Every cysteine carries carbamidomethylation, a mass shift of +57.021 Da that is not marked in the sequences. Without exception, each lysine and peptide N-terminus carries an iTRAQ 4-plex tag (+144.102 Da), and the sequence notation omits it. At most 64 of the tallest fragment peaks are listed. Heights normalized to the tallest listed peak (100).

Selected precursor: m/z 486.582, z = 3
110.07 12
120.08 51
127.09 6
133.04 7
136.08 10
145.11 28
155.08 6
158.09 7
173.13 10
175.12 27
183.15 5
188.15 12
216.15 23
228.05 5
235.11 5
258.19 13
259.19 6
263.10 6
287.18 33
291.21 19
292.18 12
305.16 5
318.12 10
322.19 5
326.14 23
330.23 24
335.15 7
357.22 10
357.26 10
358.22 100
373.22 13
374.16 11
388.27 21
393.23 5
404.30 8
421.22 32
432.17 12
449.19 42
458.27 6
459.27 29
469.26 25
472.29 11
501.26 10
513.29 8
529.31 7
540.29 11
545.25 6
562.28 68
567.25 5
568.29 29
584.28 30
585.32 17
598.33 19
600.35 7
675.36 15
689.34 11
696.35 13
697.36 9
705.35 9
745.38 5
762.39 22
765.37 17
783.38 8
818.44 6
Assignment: FEFQSLLNCR
Confidence: confident
PTMs: only the fixed ones
Chemical formula: C62[13C]3H100N17[15N]O18S
Calculated monoisotopic mass: 1456.7255 Da
Share of listed intensity explained: 41%
Bond coverage: 9 of 9
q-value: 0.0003
Protein match: Polyisoprenoid diphosphate/phosphate phosphohydrolase PLPP6 (Plpp6, Q9D4F2)
Protein positions: 36-45
Species: Mus musculus
Residues whose order the peaks leave open: none
What each peak is: Imm-F at 120.08, Imm-C(cam) at 133.04, intact tag at 145.11, y(1)-NH3 at 158.09, y(1) at 175.12, b(1) at 292.18, y(2)-NH3 at 318.12, y(2) at 335.15, a(2) at 393.23, b(2) at 421.22, y(3)-NH3 at 432.17, y(3) at 449.19, a(3) at 540.29, y(4)-NH3 at 545.25, y(4) at 562.28, b(3) at 568.29, y(5) at 675.36, b(4) at 696.35, y(6) at 762.39, b(5)-H2O at 765.37, b(5) at 783.38

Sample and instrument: Source organism: Mus musculus. Sample conditions: material: sperm; itraq mix: Cmtm4 knockout and wild type. Digest: trypsin. The spectra were recorded on Q Exactive.